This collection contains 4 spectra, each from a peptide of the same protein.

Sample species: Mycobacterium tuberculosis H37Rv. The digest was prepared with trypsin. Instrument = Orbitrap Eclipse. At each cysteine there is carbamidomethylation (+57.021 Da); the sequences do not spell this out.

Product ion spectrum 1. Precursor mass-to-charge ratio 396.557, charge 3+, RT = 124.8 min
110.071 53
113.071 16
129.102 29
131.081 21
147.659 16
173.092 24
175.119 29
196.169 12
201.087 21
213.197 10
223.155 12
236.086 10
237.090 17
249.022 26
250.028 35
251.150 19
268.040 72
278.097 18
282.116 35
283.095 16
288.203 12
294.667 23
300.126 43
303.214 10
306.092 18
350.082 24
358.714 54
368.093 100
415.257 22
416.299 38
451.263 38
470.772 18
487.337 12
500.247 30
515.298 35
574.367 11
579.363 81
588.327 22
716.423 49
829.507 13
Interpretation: GTAELHYLRK - secure
Fragment annotation:
| m/z | ion |
|---|---|
| 303.214 | y2 |
| 416.299 | y3 |
| 579.363 | y4 |
| 716.423 | y5 |
| 358.714 | y5++ |
| 829.507 | y6 |
| 415.257 | y6++ |
| 515.298 | y8++ |
| 129.102 | y1-H2O |
| 470.772 | y7-H2O++ |
| 131.081 | a2 |
| 110.071 | imm. H |

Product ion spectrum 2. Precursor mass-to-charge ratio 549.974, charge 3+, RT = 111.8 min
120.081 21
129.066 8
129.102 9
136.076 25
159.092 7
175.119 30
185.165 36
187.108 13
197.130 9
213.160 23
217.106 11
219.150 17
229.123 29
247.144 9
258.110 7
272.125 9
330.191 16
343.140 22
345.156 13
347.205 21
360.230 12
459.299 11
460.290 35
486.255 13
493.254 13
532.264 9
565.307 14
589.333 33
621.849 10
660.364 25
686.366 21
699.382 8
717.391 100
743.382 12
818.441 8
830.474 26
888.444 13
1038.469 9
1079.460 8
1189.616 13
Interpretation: IVFVSGSQLGAELATR - secure
Fragment annotation:
| m/z | ion |
|---|---|
| 175.119 | y1 |
| 347.205 | y3 |
| 460.290 | y4 |
| 589.333 | y5 |
| 660.364 | y6 |
| 717.391 | y7 |
| 830.474 | y8 |
| 1189.616 | y12 |
| 213.160 | b2 |
| 360.230 | b3 |
| 459.299 | b4 |
| 818.441 | b8 |
| 699.382 | y7-H2O |
| 185.165 | a2 |
| 129.066 | int(GA) |
| 187.108 | int(VS) |
| 219.150 | int(VF-CO) |
| 247.144 | int(VF) |
| 258.110 | int(GAE) |
| 120.081 | imm. F |

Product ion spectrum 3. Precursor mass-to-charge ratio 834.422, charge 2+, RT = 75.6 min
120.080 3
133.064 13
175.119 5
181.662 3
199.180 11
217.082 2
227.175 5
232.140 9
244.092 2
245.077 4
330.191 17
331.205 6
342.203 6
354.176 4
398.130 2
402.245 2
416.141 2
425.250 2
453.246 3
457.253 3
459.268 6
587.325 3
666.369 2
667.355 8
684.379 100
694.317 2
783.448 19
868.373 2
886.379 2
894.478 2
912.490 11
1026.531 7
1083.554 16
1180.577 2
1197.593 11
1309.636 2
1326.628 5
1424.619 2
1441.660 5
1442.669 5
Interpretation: ILDENGNEVPQGAVGR - secure
Fragment annotation:
| m/z | ion |
|---|---|
| 175.119 | y1 |
| 232.140 | y2 |
| 331.205 | y3 |
| 402.245 | y4 |
| 459.268 | y5 |
| 587.325 | y6 |
| 684.379 | y7 |
| 783.448 | y8 |
| 912.490 | y9 |
| 1026.531 | y10 |
| 1083.554 | y11 |
| 1197.593 | y12 |
| 1326.628 | y13 |
| 1441.660 | y14 |
| 227.175 | b2 |
| 342.203 | b3 |
| 667.355 | y7-NH3 |
| 894.478 | y9-H2O |
| 1180.577 | y12-NH3 |
| 868.373 | b8-NH3 |
| 199.180 | a2 |
| 217.082 | int(DE-CO) |
| 244.092 | int(EN) |
| 245.077 | int(DE) |
| 354.176 | int(PQGA) |
| 416.141 | int(DENG) |
| 453.246 | int(PQGAV) |
| 1442.669 | y14 isotope |

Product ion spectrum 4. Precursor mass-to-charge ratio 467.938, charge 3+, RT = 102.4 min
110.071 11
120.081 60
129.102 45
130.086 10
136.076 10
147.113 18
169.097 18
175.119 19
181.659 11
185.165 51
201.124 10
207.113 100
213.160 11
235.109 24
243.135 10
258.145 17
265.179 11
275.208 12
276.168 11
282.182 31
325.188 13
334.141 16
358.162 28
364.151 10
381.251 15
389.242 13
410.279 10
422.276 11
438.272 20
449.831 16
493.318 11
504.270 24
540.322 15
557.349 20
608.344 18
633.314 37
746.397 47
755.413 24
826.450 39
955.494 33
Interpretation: FKPALVLEDIEK - secure
Fragment annotation:
| m/z | ion |
|---|---|
| 147.113 | y1 |
| 389.242 | y3 |
| 504.270 | y4 |
| 633.314 | y5 |
| 746.397 | y6 |
| 557.349 | b5 |
| 129.102 | y1-H2O |
| 130.086 | y1-NH3 |
| 258.145 | y2-H2O |
| 540.322 | b5-NH3 |
| 282.182 | int(PAL) |
| 358.162 | int(LED) |
| 381.251 | int(PALV) |
| 410.279 | int(KPAL) |
| 120.081 | imm. F |
Apparently also in the isolation window: IVSFEAFDAFKK [z=3] - b2 213.160, y2 275.208, y3 422.276, y4 493.318, y5 608.344, y6 755.413, y7 826.450, y8 955.494

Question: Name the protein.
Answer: Long-chain-fatty-acid--CoA ligase FadD13 (fadD2, P95227).

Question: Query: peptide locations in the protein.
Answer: GTAELHYLRK (26-35), FKPALVLEDIEK (294-305), IVFVSGSQLGAELATR (339-354), ILDENGNEVPQGAVGR (401-416).

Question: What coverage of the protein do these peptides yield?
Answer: 10% (54 of 560 residues).